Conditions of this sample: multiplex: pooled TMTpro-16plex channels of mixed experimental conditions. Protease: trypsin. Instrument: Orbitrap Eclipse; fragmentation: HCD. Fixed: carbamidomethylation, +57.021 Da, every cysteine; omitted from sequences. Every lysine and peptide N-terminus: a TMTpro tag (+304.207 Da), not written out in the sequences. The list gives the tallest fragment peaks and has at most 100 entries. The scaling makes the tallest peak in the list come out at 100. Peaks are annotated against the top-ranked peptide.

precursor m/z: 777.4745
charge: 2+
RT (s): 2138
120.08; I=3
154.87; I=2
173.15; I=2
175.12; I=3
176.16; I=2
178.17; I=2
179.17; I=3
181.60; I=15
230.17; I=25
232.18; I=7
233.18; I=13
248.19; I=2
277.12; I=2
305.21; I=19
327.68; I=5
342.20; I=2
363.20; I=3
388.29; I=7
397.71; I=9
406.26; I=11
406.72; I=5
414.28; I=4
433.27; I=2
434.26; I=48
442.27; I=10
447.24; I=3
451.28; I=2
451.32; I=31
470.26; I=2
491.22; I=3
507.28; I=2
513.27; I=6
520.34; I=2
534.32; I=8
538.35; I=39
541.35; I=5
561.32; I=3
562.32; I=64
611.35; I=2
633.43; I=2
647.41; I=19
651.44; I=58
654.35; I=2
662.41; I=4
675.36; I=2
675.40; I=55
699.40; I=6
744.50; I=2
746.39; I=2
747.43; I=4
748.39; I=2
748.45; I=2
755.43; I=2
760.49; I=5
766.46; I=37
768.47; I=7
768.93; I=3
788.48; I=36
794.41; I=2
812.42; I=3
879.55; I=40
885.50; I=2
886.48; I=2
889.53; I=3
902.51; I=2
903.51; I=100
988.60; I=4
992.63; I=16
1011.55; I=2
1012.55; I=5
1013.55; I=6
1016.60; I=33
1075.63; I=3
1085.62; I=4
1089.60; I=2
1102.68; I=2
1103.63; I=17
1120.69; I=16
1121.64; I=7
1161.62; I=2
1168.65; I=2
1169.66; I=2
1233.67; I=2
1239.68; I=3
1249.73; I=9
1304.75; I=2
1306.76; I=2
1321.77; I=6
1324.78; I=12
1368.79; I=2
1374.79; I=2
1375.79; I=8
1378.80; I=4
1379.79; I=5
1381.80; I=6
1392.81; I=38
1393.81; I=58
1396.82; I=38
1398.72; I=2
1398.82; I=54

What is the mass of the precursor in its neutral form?
1552.934 Da, found by subtracting 1.00728 from the m/z and multiplying the difference by 2.

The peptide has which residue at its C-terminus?
The residue is lysine (K).

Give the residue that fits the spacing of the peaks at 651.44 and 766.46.
The spacing of 115.02 matches aspartate (D), whose residue mass is 115.03.

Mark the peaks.
  305.21 whole tag
  342.20 int. ILD
  406.26 a(1)
  434.26 b(1)
  451.32 y(1)
  470.26 int. QILD
  520.34 y(2)-H2O
  534.32 a(2)
  538.35 y(2)
  562.32 b(2)
  633.43 y(3)-H2O
  647.41 a(3)
  651.44 y(3)
  675.40 b(3)
  748.45 y(4)-H2O
  760.49 a(4)
  766.46 y(4)
  768.47 p-H2O++
  788.48 b(4)
  879.55 y(5)
  885.50 b(5)-H2O
  886.48 b(5)-NH3
  903.51 b(5)
  988.60 a(6)
  992.63 y(6)
  1016.60 b(6)
  1075.63 a(7)
  1085.62 b(7)-H2O
  1102.68 y(7)-H2O
  1103.63 b(7)
  1120.69 y(7)

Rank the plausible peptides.
EQILDLSK
Match probability: 99%

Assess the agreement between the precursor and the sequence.
The error is +1.5 ppm relative to the theoretical m/z of 777.4734.